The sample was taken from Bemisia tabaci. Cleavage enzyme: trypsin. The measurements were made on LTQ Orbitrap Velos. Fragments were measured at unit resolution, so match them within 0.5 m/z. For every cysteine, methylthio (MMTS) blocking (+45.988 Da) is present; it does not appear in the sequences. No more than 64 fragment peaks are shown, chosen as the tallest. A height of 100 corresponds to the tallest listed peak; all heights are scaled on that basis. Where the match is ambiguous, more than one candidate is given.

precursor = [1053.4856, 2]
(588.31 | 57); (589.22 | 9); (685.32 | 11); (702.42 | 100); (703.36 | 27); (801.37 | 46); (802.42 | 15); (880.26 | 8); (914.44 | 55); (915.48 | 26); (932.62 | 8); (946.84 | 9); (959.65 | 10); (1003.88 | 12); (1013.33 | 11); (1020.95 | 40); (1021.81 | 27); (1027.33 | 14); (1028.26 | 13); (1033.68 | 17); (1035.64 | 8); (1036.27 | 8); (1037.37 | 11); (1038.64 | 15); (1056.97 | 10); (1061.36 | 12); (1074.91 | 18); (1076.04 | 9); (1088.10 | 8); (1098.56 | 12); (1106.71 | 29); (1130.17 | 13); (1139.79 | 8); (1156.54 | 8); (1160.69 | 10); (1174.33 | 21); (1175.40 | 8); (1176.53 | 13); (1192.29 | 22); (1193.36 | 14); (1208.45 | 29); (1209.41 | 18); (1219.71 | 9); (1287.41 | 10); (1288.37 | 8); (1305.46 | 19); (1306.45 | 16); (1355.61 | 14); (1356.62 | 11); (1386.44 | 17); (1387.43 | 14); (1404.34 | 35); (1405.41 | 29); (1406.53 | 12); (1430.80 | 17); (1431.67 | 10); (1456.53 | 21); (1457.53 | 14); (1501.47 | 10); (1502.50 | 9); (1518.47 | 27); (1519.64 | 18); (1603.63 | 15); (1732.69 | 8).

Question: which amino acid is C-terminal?
Lysine, i.e. K.

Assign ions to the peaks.
  588.31 y5
  702.42 y6 +N
  801.37 y7 +V
  914.44 y8 +I
  1061.36 y9 +F
  1208.45 y10 +F
  1355.61 y11 +M[+15.9949]
  1456.53 y12 +T
  1603.63 y13 +F
  1732.69 y14 +E
  959.65 y16²⁺ +GQ
  1192.29 b10
  1305.46 b11 +I
  1404.34 b12 +V
  1518.47 b13 +N
  880.26 b8-H2O
  1027.33 b9-H2O
  1174.33 b10-H2O
  1287.41 b11-H2O
  1386.44 b12-H2O
  1501.47 b13-NH3
  589.22 y5 isotope
  703.36 y6 isotope
  915.48 y8 isotope
  1193.36 b10 isotope
  1209.41 y10 isotope
  1306.45 b11 isotope
  1356.62 y11 isotope
  1387.43 b12-H2O isotope
  1405.41 b12 isotope
  1457.53 y12 isotope
  1502.50 b13-NH3 isotope
  1519.64 b13 isotope

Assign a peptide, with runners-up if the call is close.
TSGQEFTM[+15.9949]FFIVNPTENK, strong

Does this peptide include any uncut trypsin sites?
It has none.